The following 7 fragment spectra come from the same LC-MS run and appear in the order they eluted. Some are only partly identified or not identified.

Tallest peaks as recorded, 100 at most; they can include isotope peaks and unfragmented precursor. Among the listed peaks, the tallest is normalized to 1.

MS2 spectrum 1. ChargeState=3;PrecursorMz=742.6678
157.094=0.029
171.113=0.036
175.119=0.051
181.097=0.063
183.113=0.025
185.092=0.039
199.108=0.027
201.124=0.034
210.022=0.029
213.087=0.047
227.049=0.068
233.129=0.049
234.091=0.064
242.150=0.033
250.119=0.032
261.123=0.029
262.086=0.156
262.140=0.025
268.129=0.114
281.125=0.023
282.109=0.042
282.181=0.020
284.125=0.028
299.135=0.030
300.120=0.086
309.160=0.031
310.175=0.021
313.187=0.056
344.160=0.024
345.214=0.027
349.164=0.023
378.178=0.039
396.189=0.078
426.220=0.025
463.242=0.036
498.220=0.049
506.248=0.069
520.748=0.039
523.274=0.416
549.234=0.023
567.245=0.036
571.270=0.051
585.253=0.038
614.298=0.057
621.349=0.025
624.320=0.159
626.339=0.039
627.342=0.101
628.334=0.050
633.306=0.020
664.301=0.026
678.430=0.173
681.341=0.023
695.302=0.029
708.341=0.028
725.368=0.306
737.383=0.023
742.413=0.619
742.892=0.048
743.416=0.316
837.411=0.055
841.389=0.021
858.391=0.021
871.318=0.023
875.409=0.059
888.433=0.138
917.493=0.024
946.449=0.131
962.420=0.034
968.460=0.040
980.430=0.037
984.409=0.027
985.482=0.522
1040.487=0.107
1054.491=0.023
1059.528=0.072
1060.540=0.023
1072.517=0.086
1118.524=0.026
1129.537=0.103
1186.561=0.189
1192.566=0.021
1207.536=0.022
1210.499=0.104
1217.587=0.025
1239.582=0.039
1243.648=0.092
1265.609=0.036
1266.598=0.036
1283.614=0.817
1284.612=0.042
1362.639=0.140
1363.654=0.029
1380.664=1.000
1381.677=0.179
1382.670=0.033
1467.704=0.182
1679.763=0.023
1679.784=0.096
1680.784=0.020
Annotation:
y1	175.119
y3	426.220
y4	523.274
y4^2	262.140
y5	624.320
y6	725.368
y7	888.433
y8	985.482
y9	1072.517
y10	1129.537
y11	1186.561
y12	1283.614
y13	1380.664
y14	1467.704
y16	1679.784
b2	262.086
y4-NH3	506.248
y6-NH3	708.341
y8-NH3	968.460
y12-H2O	1265.609
y12-H2O^2	633.306
a2	234.091
internal-PT-CO	171.113
internal-PT-H2O	181.097
internal-SP	185.092
internal-PT	199.108
internal-PD	213.087
internal-PY-CO	233.129
internal-PY	261.123
internal-SPD-H2O	282.109
internal-PGGS	299.135
internal-SPD	300.120
internal-PGH[+57.0215]	349.164
internal-PPGGS	396.189
internal-PTSPD	498.220
internal-PTSPDS	585.253
y12+i	1284.612
y13+i	1381.677
y13+2i	1382.670
y16+i	1680.784
Peptide call: TC[+57.0215]PTSPDSPPGGSPYTTPGH[+57.0215]R
Certainty: fair, 75%

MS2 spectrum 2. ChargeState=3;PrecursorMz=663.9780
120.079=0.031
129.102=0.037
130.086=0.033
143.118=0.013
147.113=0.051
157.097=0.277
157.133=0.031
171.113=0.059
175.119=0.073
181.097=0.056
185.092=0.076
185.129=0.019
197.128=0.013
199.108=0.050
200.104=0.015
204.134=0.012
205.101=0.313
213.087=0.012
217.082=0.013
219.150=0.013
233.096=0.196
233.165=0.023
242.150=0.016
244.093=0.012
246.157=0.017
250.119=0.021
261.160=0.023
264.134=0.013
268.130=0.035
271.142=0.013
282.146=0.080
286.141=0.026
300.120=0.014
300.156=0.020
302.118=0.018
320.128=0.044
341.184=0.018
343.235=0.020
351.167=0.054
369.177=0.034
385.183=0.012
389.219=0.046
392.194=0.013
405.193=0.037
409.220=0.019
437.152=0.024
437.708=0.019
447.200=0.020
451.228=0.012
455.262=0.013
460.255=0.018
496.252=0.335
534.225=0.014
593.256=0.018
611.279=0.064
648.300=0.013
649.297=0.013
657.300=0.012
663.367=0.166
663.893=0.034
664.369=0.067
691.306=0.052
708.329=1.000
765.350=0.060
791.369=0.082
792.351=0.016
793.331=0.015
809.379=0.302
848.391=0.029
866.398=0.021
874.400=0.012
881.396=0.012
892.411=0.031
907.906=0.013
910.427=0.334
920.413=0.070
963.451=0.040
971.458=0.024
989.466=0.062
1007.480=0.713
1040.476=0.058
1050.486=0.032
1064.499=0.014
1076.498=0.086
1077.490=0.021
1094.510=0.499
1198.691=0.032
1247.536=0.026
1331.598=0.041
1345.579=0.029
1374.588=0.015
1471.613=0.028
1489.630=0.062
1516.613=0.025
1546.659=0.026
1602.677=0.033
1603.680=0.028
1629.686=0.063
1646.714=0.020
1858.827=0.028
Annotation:
y1	147.113
y3	343.235
b2	185.129
b3	300.156
b13	1374.588
b14	1489.630
b15	1546.659
y1-H2O	129.102
y1-NH3	130.086
y5-H2O^2	242.150
y18-H2O	1858.827
b3-H2O	282.146
b14-H2O	1471.613
b16-H2O	1629.686
a2	157.133
Peptide call: IADTVDSHQAQAVDGTPVK plus a calcium ion in place of two protons (+37.947 Da), site not determined
Certainty: speculative, 25%

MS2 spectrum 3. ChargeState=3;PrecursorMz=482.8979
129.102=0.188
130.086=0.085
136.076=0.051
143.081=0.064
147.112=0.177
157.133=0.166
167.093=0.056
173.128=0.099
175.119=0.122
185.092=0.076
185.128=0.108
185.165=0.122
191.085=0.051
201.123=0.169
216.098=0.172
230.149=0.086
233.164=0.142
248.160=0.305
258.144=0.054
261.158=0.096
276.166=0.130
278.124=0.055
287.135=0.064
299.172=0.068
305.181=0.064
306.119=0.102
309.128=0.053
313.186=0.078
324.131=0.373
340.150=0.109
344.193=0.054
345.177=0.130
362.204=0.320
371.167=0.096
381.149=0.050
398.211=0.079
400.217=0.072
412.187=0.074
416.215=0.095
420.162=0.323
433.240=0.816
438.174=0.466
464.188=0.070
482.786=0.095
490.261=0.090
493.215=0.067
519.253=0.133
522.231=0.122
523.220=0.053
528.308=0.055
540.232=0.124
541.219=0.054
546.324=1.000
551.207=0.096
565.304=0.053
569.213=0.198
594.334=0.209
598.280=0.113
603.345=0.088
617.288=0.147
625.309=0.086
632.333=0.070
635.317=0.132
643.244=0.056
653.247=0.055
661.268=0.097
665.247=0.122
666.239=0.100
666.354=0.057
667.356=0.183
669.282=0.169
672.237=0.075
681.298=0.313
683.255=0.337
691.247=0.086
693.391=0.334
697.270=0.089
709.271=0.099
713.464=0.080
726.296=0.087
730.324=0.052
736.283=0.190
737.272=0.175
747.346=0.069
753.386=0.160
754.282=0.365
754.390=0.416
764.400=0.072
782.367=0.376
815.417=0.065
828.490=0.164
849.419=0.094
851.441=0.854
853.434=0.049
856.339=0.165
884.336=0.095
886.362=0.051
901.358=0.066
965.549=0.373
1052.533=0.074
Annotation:
y1	147.112
y2	248.160
y3	362.204
y4	433.240
y5	546.324
y6	693.391
b2	324.131
b3	438.174
b4	569.213
b5	683.255
b7	901.358
y1-H2O	129.102
y1-NH3	130.086
y2-H2O	230.149
y3-H2O	344.193
y3-NH3	345.177
y4-NH3	416.215
y5-H2O	528.308
b2-H2O	306.119
b3-H2O	420.162
b4-H2O	551.207
b5-H2O	665.247
b6-H2O	736.283
b6-NH3	737.272
b7-NH3	884.336
a4	541.219
internal-LA-CO	157.133
internal-LA	185.128
internal-NT	216.098
internal-FL-CO	233.164
internal-FL	261.158
internal-ANT	287.135
internal-LAN	299.172
internal-H[+57.0215]N	309.128
internal-LANT	400.217
Peptide call: EH[+57.0215]NMNAFLANTK
Certainty: tentative, 45%
Also possible: [+57.0215]-EHNMNAFLANTK - speculative, 25%

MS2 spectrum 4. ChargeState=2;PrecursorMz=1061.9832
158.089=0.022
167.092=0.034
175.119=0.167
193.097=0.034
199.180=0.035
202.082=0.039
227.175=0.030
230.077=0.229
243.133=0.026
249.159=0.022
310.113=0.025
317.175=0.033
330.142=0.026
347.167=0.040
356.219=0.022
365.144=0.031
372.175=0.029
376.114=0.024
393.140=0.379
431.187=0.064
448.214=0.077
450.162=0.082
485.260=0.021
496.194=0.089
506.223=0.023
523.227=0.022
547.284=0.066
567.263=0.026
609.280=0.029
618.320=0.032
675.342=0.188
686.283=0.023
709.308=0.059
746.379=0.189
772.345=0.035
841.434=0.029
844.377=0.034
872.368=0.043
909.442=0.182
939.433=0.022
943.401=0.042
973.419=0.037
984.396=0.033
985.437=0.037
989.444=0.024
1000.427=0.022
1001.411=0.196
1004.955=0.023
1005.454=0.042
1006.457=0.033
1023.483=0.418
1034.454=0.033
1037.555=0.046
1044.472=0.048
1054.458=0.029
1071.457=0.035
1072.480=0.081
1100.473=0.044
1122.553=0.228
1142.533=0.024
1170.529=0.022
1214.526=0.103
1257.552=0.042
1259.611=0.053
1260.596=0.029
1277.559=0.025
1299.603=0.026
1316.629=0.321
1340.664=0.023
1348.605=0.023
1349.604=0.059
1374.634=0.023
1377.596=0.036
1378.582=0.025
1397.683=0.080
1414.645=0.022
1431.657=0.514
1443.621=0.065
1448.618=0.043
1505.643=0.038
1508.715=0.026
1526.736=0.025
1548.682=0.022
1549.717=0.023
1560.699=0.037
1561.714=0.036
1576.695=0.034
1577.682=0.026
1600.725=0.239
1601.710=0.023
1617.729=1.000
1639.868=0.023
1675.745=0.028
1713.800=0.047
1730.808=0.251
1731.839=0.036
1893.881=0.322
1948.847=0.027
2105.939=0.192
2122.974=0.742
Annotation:
y1	175.119
y3	347.167
y4	448.214
y5	547.284
y6	618.320
y7	675.342
y8	746.379
y9	909.442
y10	1023.483
y11	1122.553
y12	1316.629
y13	1431.657
y14	1617.729
y15	1730.808
y16	1893.881
y17^2	1004.955
b2	230.077
b3	393.140
b4	506.223
b7	1001.411
b8	1100.473
b9	1214.526
b10	1377.596
b11	1448.618
b12	1505.643
b13	1576.695
b14	1675.745
b17	1948.847
y3-NH3	330.142
y4-NH3	431.187
y12-NH3	1299.603
y13-NH3	1414.645
y14-NH3	1600.725
y15-NH3	1713.800
b3-NH3	376.114
a2	202.082
a3	365.144
a7	973.419
a8	1072.480
a13	1548.682
internal-DH[+57.0215]	310.113
internal-WDH[+57.0215]	496.194
internal-DH[+57.0215]VN	523.227
internal-IWDH[+57.0215]	609.280
y17^2+i	1005.454
Peptide call: NDYIWDH[+57.0215]VNYAGAVTGDR
Certainty: fair, 75%

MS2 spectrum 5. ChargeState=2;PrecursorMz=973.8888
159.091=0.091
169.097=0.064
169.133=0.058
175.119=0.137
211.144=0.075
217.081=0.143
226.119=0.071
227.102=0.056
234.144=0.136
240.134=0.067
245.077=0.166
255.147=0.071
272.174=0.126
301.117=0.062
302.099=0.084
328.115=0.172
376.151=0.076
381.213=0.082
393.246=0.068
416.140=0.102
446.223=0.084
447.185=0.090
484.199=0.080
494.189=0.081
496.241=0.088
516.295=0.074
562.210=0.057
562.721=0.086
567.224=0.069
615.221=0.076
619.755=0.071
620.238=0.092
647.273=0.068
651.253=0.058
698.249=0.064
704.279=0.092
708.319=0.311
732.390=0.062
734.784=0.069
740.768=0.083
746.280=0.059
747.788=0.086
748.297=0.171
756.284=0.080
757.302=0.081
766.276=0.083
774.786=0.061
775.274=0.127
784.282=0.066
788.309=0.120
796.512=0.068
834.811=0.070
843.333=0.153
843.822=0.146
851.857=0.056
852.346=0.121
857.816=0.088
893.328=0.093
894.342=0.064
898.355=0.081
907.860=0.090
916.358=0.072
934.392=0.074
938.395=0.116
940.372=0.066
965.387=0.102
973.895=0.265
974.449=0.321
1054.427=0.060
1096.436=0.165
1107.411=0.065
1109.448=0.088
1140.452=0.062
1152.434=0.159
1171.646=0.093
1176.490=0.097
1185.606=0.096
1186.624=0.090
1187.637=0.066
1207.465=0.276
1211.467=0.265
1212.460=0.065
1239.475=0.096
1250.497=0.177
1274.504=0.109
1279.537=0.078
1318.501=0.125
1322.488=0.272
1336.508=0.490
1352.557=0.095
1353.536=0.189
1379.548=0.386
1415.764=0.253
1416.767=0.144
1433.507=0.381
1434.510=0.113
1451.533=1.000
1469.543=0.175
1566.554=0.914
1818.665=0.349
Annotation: none made
Peptide call: unassigned

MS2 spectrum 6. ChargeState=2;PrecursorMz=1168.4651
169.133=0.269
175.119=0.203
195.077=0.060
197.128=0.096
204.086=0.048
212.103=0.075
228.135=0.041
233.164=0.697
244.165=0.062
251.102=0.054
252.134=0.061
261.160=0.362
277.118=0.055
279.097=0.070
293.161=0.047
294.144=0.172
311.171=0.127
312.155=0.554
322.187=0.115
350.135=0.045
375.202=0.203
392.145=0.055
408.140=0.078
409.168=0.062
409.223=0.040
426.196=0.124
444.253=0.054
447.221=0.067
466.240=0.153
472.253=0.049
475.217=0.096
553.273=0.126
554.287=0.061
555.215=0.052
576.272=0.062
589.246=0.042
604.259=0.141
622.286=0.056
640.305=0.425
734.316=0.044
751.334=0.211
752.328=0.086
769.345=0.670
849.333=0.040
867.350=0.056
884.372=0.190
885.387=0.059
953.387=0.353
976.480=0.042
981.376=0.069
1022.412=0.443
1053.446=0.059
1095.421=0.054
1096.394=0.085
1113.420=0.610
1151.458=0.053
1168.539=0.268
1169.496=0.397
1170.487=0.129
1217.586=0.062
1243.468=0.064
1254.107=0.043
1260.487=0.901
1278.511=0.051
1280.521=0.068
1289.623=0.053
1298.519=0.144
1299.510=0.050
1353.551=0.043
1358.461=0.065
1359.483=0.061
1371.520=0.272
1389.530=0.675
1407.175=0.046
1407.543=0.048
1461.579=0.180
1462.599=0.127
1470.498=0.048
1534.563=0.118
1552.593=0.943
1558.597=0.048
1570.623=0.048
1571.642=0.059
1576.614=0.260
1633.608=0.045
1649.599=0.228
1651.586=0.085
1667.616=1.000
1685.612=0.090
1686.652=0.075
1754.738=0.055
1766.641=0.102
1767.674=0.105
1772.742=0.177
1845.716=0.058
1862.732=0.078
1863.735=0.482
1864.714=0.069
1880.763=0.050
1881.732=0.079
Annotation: none made
Peptide call: no reliable match

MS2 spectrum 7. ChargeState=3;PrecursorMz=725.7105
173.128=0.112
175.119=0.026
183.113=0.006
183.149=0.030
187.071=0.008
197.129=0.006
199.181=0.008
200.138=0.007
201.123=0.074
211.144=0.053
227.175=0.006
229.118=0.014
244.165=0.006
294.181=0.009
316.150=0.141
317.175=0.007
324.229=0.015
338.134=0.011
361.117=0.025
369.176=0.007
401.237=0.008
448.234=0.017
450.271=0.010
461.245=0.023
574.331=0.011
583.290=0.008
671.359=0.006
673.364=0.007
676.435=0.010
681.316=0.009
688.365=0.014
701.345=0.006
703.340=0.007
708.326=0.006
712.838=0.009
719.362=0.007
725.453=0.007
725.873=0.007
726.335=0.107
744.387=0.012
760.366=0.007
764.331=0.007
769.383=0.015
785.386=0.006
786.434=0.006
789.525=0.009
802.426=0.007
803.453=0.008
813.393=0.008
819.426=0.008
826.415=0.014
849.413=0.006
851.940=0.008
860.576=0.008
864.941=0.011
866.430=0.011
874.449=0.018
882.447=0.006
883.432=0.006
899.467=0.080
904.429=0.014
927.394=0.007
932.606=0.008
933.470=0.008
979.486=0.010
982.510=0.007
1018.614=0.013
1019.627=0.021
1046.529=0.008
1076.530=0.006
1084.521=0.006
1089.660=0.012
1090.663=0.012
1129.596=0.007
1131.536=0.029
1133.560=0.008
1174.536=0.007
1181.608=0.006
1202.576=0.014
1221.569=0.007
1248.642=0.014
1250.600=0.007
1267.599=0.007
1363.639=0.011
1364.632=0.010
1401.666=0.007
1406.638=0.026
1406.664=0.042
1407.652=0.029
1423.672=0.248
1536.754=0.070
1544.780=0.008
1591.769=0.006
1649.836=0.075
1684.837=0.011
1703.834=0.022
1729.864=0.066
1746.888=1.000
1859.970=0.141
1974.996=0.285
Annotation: none made
Peptide call: unassigned

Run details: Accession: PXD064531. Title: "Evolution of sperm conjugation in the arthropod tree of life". The study traces how sperm conjugation evolved across arthropods and uses comparative proteomics of spermatostyles (sperm conjugate structures) from true bugs to test for molecular convergence with beetles. Spermatostyles pooled from several males were prepared in two replicate samples per species, each split into four gel slices. Sample conditions: organism: Cuerna striata; material: spermatostyles (pooled from several males); extract: SDS-PAGE gel slice, in-gel tryptic digest; fraction: gel slice 2. Cleaved with trypsin. Spectra were acquired on Orbitrap Fusion Lumos.